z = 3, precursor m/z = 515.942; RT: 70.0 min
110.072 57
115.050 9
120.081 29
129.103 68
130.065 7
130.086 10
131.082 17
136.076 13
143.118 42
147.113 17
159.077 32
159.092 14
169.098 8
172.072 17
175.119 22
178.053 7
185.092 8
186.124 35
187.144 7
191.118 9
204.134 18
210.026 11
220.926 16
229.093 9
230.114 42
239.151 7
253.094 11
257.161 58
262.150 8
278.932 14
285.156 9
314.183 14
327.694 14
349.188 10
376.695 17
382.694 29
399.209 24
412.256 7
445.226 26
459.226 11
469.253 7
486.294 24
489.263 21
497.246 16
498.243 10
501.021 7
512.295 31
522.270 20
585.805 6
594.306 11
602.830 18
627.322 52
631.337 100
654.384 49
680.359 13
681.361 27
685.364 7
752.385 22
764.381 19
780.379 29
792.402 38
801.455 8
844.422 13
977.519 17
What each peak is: {"147.113": "y1 +K", "204.134": "y2 +G", "522.270": "y6", "792.402": "y10", "977.519": "y12 +GK", "489.263": "y12++", "602.830": "y15++ +GGI", "631.337": "y16++ +G", "115.050": "b2 +GG", "172.072": "b3 +G", "285.156": "b4 +I", "129.103": "y1-H2O", "130.086": "y1-NH3", "186.124": "y2-H2O", "257.161": "a4", "120.081": "immonium F"}
Top candidate: GGGIGGGIGKGGGVGGGFGK
Assignment confidence: fairly confident
Could also be: none
Modified residues: none
Chemical formula: C66H108N22O21
Calculated monoisotopic mass: 1544.8059 Da
Explained intensity: 36%
Bond coverage: 9 of 19
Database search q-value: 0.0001
Protein: Transmembrane protein (KRATOS, Q9LW52)
Species: Arabidopsis thaliana
Precursor neutral mass: 1544.804 Da
Probably co-isolated: GGPREPWHDIHSR/3 at m/z 515.25, with y1 175.119, y2 262.150, y3 399.209, b5 497.246, y4 512.295, y5 627.322, y6 764.381, b7 780.379

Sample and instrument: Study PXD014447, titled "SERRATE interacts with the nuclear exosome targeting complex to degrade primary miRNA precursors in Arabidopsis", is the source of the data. Taxonomy: Arabidopsis thaliana. Cleaved with trypsin. The instrument used was Q Exactive.